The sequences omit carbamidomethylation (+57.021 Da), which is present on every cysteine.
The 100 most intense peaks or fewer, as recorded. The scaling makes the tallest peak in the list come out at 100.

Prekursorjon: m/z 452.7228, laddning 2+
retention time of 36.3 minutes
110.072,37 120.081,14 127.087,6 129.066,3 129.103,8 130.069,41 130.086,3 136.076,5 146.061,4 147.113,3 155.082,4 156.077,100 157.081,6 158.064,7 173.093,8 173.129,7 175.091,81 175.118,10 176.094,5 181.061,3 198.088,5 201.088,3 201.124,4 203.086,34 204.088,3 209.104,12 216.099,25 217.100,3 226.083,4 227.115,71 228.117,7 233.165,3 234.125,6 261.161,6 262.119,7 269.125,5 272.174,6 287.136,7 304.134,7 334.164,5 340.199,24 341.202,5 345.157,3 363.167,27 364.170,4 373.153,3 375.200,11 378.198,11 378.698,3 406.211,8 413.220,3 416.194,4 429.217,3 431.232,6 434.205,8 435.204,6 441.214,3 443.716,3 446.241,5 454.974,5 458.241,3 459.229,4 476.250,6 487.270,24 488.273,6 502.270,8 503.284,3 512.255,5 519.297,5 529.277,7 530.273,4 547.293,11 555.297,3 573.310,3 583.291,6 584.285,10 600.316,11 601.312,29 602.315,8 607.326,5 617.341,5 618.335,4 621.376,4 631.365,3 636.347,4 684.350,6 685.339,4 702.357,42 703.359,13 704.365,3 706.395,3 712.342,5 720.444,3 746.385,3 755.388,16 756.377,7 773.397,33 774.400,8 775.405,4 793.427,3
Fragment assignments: 156.077 (y1), 175.091 (a2), 227.115 (y2), 702.357 (y6), 110.072 (imm. H), 203.086 (b2), 773.397 (y7), 601.312 (y5), 363.167 (internal TNF), 216.099 (internal TN), 487.270 (y4), 340.199 (y3), 755.388 (y7-H2O), 120.081 (imm. F), 703.359 (y6 isotope), 209.104 (y2-H2O), 378.198 (y7-H2O++), 584.285 (y5-NH3), 434.205 (internal ATNF), 774.400 (y7 isotope), 173.093 (internal AT), 602.315 (y5 isotope), 756.377 (y7-NH3), 287.136 (internal ATN), 262.119 (internal NF), 228.117 (y2 isotope), 304.134 (b3), 476.250 (internal TNFL), 488.273 (y4 isotope), 234.125 (internal NF-CO), 684.350 (y6-H2O), 261.161 (internal FL), 157.081 (y1 isotope), 446.241 (internal NFLA), 176.094 (a2 isotope), 269.125 (internal ATN-H2O), 198.088 (internal TN-H2O), 341.202 (y3 isotope), 364.170 (internal TNF isotope), 155.082 (internal AT-H2O), 775.405 (y7 2nd isotope), 685.339 (y6-NH3), 233.165 (internal FL-CO), 217.100 (internal TN isotope), 345.157 (internal TNF-H2O), 704.365 (y6 2nd isotope), 204.088 (b2 isotope), 378.698 (y7-H2O++ isotope), 443.716 (parent-H2O++)
Proposed peptide: MATNFLAH
Assignment confidence: very strong
Mods: none | Formula: C40H61N11O11S | Mass error: +4.2 ppm | Intensity explained: 73% | Bond coverage: 7 of 7 | Source protein: Elongation factor 1-delta (EEF1D, P29692) | Location: 1-8 | Organism: Homo sapiens | Order not fixed by the main ion series: none

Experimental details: The sample derives from Homo sapiens. Tandem mass spectra were obtained by HCD.